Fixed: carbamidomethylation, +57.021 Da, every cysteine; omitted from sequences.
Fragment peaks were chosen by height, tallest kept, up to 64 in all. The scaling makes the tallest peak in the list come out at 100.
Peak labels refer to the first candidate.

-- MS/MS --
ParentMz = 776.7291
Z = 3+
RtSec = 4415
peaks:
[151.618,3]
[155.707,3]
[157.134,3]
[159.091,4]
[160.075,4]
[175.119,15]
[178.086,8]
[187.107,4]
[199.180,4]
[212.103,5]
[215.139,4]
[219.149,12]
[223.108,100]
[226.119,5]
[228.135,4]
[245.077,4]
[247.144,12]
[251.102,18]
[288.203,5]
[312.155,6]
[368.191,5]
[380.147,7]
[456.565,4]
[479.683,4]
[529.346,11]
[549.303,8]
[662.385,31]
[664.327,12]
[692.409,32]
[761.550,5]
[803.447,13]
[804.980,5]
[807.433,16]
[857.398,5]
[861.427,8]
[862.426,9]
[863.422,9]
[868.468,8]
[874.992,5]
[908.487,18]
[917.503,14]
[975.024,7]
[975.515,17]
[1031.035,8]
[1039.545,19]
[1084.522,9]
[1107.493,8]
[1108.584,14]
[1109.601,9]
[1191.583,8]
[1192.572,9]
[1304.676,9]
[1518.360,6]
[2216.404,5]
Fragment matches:
175.12,y1 +R
288.20,y2 +I
529.35,y4 +IQ
692.41,y5 +Y
807.43,y6 +D
908.49,y7 +T
1108.58,y9 +SL
803.45,y13^2
917.50,y15^2 +VE
975.02,y16^2 +D
1039.55,y17^2 +E
251.10,b2 +SY
380.15,b3 +E
1107.49,b9
1031.04,y17-NH3^2
223.11,a2
215.14,internal-LT
245.08,internal-ED
Top hit: SYEDVEIRDISLTDYIQIR
Confidence: 99%
Calculated monoisotopic mass: 2327.1645 Da | Precursor mass error: +0.4 ppm | Matched intensity: 54% | Cleavages seen: 12 of 18 | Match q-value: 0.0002 | Taxon: Madurella mycetomatis | Termini: one end was not made by the enzyme | Residues whose order the peaks leave open: S1-Y2, V5-E6, I7-D9, S11-L12, I16-Q17

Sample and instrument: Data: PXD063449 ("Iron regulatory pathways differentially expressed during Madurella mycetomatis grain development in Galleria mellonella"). The specimen is from Madurella mycetomatis. Sample conditions: strain: MM55; material: mycelia; treatment: iron limitation; time: 7 days; medium: iron-deplete yeast nitrogen base with glucose and glutamine, pH 6.5; extract: SDS lysate, FASP tryptic digest. The peptides come from proteins digested with trypsin. Instrument: Q Exactive, HCD.